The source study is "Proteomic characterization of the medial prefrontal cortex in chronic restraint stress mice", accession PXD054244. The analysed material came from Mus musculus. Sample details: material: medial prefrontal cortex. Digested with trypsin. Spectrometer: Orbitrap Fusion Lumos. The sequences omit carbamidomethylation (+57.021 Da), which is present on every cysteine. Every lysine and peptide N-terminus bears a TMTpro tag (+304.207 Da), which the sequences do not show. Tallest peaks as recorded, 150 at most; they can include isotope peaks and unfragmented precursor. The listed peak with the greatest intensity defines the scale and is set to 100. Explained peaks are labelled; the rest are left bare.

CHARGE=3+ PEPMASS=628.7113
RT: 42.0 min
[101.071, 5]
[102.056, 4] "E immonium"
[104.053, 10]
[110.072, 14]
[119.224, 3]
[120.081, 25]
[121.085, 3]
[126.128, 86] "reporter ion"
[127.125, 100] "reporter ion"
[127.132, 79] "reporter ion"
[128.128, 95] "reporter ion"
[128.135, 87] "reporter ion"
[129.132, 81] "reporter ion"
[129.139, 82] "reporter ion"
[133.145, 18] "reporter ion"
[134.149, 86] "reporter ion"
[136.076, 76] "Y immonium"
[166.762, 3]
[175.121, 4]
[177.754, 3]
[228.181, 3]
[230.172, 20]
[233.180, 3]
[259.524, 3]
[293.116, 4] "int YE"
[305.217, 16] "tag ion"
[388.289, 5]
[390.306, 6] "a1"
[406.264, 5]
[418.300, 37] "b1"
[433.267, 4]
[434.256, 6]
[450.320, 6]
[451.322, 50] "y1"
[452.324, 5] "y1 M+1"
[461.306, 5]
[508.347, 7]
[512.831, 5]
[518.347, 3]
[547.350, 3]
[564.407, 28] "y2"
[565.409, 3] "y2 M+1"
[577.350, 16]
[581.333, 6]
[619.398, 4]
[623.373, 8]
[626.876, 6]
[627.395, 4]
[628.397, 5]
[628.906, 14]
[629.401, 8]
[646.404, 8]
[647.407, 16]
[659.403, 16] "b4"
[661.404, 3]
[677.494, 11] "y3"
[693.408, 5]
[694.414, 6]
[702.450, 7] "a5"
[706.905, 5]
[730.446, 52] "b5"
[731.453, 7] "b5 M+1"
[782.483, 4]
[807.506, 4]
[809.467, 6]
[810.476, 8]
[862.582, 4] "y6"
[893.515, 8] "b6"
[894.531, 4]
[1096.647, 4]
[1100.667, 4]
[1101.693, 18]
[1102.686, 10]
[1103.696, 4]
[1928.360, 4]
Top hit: LPSGAYEGGALIK [very high, 99%]
Mass error: +5.7 ppm | Share of listed intensity explained: 76% | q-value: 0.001